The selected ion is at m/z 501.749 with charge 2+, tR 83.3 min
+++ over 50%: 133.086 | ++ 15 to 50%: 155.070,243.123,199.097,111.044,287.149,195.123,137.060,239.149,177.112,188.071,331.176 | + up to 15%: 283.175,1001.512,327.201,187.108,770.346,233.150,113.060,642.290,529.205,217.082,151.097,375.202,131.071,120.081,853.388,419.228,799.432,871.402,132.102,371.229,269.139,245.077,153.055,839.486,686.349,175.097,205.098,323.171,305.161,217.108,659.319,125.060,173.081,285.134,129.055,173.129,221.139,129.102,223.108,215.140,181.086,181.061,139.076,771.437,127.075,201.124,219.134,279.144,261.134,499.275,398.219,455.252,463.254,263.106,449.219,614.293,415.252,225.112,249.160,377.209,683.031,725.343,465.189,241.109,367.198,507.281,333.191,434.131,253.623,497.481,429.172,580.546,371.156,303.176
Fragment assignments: y1 +L = 132.102; y2 +T = 233.150; b2 +DE = 245.077; b4 +FH = 529.205; b5 +L = 642.290; b6 +Q = 770.346; b7 +T = 871.402; y2-H2O = 215.140; b7-H2O = 853.388; a2 = 217.082; a5 = 614.293; imm(F) = 120.081
Peptide candidates:
#1 DEFHLQTL (prob. 0.90)
Mods: none; Intensity explained: 11%; Protein match: Vacuolar protein sorting-associated protein 35 (VPS35, Q96QK1); Protein positions: 272-279; Residues the ladder does not order: D1-E2, F3-H4

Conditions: Species sampled: Homo sapiens. Experimental condition: material: primary tumor tissue (large intestine); clinical group: colorectal adenocarcinoma; extract: HLA class I peptides (W6/32 immunoprecipitation). The spectra come from peptides that were not subjected to protease digestion. The experiment used Orbitrap Ascend as its mass spectrometer.